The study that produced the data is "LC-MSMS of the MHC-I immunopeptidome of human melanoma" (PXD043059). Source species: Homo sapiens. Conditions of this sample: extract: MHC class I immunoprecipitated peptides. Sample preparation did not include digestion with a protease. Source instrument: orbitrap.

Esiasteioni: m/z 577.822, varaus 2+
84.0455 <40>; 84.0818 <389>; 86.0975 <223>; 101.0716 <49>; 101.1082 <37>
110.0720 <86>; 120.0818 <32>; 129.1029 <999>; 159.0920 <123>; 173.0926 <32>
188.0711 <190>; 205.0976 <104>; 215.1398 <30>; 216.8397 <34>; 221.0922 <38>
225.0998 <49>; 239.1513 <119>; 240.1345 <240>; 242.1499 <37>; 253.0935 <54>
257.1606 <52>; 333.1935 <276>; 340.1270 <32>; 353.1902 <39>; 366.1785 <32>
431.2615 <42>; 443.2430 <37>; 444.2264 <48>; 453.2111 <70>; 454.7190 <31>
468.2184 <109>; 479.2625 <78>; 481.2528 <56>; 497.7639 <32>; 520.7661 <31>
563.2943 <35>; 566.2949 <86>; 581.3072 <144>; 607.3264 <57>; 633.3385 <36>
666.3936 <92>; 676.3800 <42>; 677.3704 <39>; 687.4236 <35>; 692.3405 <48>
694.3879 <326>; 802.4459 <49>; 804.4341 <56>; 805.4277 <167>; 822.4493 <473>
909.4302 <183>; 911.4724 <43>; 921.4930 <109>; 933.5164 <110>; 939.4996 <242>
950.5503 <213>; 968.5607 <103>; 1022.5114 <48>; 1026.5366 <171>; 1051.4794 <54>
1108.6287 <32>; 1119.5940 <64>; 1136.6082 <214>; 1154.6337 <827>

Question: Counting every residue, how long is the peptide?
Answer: The peptide is 9 residues long.

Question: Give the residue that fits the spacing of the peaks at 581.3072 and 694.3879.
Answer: A residue mass of 113.0841, that of leucine or isoleucine (L/I), matches the observed gap of 113.0807.

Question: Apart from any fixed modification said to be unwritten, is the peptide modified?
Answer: No modification to report.

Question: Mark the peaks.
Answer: 205.0976: y(1) +W, 333.1935: y(2) +K, 687.4236: y(5) +LIQ, 802.4459: y(6) +D, 939.4996: y(7) +H, 1026.5366: y(8) +S, 353.1902: b(3) +KSH, 468.2184: b(4) +D, 581.3072: b(5) +L, 694.3879: b(6) +I, 822.4493: b(7) +Q, 950.5503: b(8) +K, 443.2430: y(3)-H2O, 444.2264: y(3)-NH3, 921.4930: y(7)-H2O, 563.2943: b(5)-H2O, 676.3800: b(6)-H2O, 677.3704: b(6)-NH3, 804.4341: b(7)-H2O, 805.4277: b(7)-NH3, 933.5164: b(8)-NH3, 101.1082: a(1), 666.3936: a(6), 1154.6337: precursor, 225.0998: int. SH, 242.1499: int. IQ, 253.0935: int. HD, 257.1606: int. QK, 340.1270: int. SHD, 366.1785: int. HDL, 453.2111: int. SHDL, 479.2625: int. HDLI, 84.0455: Q-NH3 immonium, 84.0818: K-NH3 immonium, 86.0975: L/I immonium, 101.0716: Q immonium, 110.0720: H immonium, 159.0920: W immonium

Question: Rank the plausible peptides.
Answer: KSHDLIQKW
Chance of being right: 0.99

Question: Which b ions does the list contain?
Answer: b3, b4, b5, b6, b7 and b8.

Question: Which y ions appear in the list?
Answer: y1, y2, y5, y6, y7 and y8.

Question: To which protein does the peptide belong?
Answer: Choline-phosphate cytidylyltransferase B (PCYT1B, Q9Y5K3), residues 270 to 278.

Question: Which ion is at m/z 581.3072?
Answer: The ion b(5) accounts for m/z 581.3072: the first 5 residues (KSHDL), charge 1+.